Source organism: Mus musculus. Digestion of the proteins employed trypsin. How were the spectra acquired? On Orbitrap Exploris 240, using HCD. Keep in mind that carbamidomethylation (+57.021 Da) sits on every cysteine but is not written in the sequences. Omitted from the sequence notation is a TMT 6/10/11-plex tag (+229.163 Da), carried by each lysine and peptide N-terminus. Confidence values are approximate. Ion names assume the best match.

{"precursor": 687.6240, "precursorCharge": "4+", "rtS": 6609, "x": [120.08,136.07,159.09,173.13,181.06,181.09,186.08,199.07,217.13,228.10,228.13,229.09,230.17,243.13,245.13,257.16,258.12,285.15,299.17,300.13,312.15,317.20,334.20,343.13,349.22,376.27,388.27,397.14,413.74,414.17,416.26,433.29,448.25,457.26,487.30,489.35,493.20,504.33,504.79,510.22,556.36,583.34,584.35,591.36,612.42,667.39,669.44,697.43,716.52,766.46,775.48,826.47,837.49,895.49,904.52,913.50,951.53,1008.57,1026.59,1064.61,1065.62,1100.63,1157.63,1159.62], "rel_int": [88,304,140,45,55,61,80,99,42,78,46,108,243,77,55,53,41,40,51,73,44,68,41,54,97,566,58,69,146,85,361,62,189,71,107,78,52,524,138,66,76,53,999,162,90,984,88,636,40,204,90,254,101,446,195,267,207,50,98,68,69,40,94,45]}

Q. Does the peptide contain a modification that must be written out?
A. Modifications to report: none.

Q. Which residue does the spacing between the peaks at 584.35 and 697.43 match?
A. The two peaks differ by 113.08; this matches leucine or isoleucine (L/I), residue mass 113.08.

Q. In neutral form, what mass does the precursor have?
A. 2746.467 Da, from (m/z − 1.00728) × 4.

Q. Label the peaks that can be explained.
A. 376.27 -> y1 +K, 504.33 -> y2 +Q, 667.39 -> y3 +Y, 334.20 -> y3 2+, 766.46 -> y4 +V, 837.49 -> y5 +A, 951.53 -> y6 +N, 1064.61 -> y7 +L, 317.20 -> b1 +S, 416.26 -> b2 +V, 584.35 -> b4 +PA, 697.43 -> b5 +L, 826.47 -> b6 +E, 913.50 -> b7 +S, 1026.59 -> b8 +L, 1157.63 -> b9 +M, 487.30 -> y2-NH3, 895.49 -> b7-H2O, 1008.57 -> b8-H2O, 388.27 -> a2, 556.36 -> a4, 669.44 -> a5, 186.08 -> internal NA, 217.13 -> internal LM-CO, 228.13 -> internal LN, 229.09 -> internal NN, 243.13 -> internal LE, 245.13 -> internal LM, 285.15 -> internal NAV, 299.17 -> internal NAL, 300.13 -> internal NNA, 343.13 -> internal NNN, 414.17 -> internal NNNA, 136.07 -> immonium Y, 230.17 -> cleaved tag, 1065.62 -> y7 iso1

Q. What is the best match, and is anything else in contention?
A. {"SVPALESLMLNNNALNAVYQK": "99%"}

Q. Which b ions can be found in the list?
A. b1, b2, b4, b5, b6, b7, b8 and b9.

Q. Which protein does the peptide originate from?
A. Leucine-rich repeat neuronal protein 1 (Lrrn1, Q61809), residues 335 to 355.